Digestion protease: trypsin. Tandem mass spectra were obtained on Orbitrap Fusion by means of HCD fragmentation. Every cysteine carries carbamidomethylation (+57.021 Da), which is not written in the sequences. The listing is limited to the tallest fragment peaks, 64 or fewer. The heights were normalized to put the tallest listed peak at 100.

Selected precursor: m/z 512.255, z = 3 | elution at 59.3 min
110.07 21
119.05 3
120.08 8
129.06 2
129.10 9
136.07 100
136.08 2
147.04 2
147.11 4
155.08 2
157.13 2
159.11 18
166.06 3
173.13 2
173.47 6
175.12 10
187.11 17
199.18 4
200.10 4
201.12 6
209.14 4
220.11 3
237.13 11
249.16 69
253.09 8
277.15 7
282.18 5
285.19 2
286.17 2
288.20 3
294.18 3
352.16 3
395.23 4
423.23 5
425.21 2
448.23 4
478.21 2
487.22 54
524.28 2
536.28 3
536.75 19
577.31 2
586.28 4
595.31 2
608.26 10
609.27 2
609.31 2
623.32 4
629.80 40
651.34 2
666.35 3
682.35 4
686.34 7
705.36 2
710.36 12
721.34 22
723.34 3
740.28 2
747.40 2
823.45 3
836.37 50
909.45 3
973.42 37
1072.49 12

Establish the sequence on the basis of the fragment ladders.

The neutral mass is 1533.743 Da for the 3+ precursor at m/z 512.255.

y series, read from the C-terminus, beginning at water plus a proton (19.018):
y1 175.12: +156.10 = R
y2 288.20: +113.08 = L/I
y3 448.23: +160.03 = C(+57.02)
y4 608.26: +160.03 = C(+57.02)
y5 721.34: +113.08 = L/I
y6 836.37: +115.03 = D
y7 973.42: +137.05 = H
y8 1072.49: +99.07 = V
MH+ - last y ion: 462.26 = a gap (residues unknown)

That gives [462.26]VHDLCCLR; these steps do not settle the rest. L is written for L/I.

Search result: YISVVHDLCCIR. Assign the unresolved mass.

YISV weighs 462.248, for the gap of 462.26.
Calculated mass 1533.743 Da; observed 1533.743 Da.

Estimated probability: 99%
Assigned peaks: {"imm(H)": 110.07, "imm(Y)": 136.07, "SV-CO internal": 159.11, "IS-CO internal": 173.13, "y1": 175.12, "SV internal": 187.11, "IS internal": 201.12, "VH-CO internal": 209.14, "VH internal": 237.13, "a2": 249.16, "HD internal": 253.09, "b2": 277.15, "SVV internal": 286.17, "y2": 288.20, "VHD internal": 352.16, "SVVH internal": 423.23, "y3": 448.23, "y7-H2O^2+": 478.21, "y7^2+": 487.22, "y8^2+": 536.75, "y9^2+": 586.28, "y4": 608.26, "y10^2+": 629.80, "y11^2+": 686.34, "y5": 721.34, "y6": 836.37, "y7": 973.42, "y8": 1072.49}